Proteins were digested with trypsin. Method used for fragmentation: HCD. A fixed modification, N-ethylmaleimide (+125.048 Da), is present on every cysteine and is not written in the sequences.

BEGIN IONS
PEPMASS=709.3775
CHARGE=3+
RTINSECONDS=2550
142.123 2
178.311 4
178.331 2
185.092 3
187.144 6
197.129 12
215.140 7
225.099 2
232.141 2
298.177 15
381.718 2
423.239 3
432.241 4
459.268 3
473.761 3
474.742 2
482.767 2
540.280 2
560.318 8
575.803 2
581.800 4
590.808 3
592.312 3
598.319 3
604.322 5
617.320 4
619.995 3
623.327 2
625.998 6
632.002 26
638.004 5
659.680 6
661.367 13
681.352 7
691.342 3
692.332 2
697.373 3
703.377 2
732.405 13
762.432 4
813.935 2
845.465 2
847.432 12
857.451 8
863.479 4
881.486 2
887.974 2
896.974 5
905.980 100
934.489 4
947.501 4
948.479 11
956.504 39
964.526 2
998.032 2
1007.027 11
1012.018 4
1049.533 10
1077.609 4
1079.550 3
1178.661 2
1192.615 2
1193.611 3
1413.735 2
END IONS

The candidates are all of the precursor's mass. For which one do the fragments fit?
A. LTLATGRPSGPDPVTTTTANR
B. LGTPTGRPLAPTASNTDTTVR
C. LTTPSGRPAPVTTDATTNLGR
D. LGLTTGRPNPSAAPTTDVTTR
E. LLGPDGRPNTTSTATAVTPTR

It's C: LTTPSGRPAPVTTDATTNLGR. Tally of matched b and y ions: 4 for A, 1 for B, 20 for C, 1 for D and 1 for E.

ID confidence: 0.99
Fragment annotation:
* 905.980 = y18++
* 956.504 = y19++
* 298.177 = b3-H2O
* 661.367 = y6
* 732.405 = y7
* 847.432 = y8
* 197.129 = b2-H2O
* 1007.027 = y20++
* 948.479 = y9
* 1049.533 = y10
* 560.318 = y5
* 857.451 = y17++
* 215.140 = b2
* 187.144 = a2
* 896.974 = y18-H2O++
* 604.322 = y18+++
* 638.004 = y19+++
* 432.241 = b9-H2O++
* 1077.609 = b11
* 947.501 = y19-H2O++
* 863.479 = b9-H2O
* 185.092 = int(PS)
* 459.268 = y4
* 623.327 = y12++
* 881.486 = b9
* 813.935 = y16++
* 1178.661 = b12
* 232.141 = y2
* 474.742 = y9++
* 703.377 = p-H2O+++
* 1413.735 = y14
* 998.032 = y20-H2O++